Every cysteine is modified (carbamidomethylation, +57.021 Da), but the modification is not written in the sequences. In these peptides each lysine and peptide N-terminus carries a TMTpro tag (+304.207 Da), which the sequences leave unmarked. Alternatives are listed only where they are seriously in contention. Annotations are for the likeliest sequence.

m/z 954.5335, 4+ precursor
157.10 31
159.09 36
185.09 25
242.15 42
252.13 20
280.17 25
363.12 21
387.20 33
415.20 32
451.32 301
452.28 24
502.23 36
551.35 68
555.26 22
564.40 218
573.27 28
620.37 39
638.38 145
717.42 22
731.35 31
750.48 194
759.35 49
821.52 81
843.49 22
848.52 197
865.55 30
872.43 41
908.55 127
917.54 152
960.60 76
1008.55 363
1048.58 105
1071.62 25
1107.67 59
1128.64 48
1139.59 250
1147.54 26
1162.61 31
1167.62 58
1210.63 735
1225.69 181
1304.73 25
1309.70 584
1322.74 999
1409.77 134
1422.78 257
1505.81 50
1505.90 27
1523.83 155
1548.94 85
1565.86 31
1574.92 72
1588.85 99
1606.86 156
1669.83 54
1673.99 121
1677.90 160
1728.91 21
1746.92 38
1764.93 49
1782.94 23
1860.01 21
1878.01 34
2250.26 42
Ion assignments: 451.32 -> y1+ | 564.40 -> y2+ | 750.48 -> y3+ | 821.52 -> y4+ | 908.55 -> y5+ | 1071.62 -> y6+ | 1128.64 -> y7+ | 1225.69 -> y8+ | 1322.74 -> y9+ | 1409.77 -> y10+ | 1565.86 -> y12+ | 452.28 -> b1+ | 551.35 -> b2+ | 638.38 -> b3+ | 848.52 -> b5+ | 1008.55 -> b6+ | 1139.59 -> b7+ | 1210.63 -> b8+ | 1309.70 -> b9+ | 1422.78 -> b10+ | 1523.83 -> b11+ | 1782.94 -> b14+ | 2250.26 -> b18+ | 1304.73 -> y9-H2O+ | 620.37 -> b3-H2O+ | 717.42 -> b4-H2O+ | 1505.81 -> b11-H2O+ | 1606.86 -> b12-H2O+ | 1677.90 -> b13-H2O+ | 1764.93 -> b14-H2O+ | 1878.01 -> b15-H2O+ | 157.10 -> int(GV) | 185.09 -> int(SP) | 242.15 -> int(IQ) | 252.13 -> int(PPG) | 363.12 -> int(CMA) | 415.20 -> int(PPGY) | 502.23 -> int(PPGYS) | 573.27 -> int(PPGYSA) | 159.09 -> imm(W)
Candidate peptides:
  FVSPLCMAVLTTASIIQLGVSPPGYSAWIK, very high, 99%
Elemental formula: C165[13C]14H286N36[15N]4O46S2
Theoretical neutral mass: 3814.1062 Da
Bond coverage: 22 of 29
Source protein: Sodium-dependent neutral amino acid transporter SLC6A17 (Slc6a17, P31662)
Location: 574-603
Organism: Rattus norvegicus

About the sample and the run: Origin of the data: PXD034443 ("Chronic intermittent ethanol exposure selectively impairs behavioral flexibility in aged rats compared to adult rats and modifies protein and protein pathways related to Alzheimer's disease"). Taxonomy: Rattus norvegicus. Conditions of this sample: material: hippocampus; time: young adult (8 weeks old at start); tmt mix: ethanol gavage and water gavage rats; fraction: 21. Proteins were subjected to digestion with trypsin. MS instrument: Q Exactive HF.